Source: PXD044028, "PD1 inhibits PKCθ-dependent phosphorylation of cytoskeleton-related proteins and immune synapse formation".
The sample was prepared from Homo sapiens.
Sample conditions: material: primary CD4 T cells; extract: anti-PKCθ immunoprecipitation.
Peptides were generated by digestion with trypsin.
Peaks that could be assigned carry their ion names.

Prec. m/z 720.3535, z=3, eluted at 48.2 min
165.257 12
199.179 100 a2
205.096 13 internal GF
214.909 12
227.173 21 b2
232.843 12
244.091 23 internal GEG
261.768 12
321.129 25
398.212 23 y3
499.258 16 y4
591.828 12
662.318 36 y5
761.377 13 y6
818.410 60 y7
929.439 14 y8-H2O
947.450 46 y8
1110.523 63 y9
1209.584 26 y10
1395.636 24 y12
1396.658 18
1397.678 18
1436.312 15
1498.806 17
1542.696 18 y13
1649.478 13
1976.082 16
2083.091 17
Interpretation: ILGEGFFGEVYEGVYTNHK
How sure: confident
PTMs: none
Molecular formula: C101H143N23O30
Monoisotopic mass: 2158.0371 Da
Intensity explained: 71%
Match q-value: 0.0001
Protein's organism: Homo sapiens
Precursor neutral mass: 2158.039 Da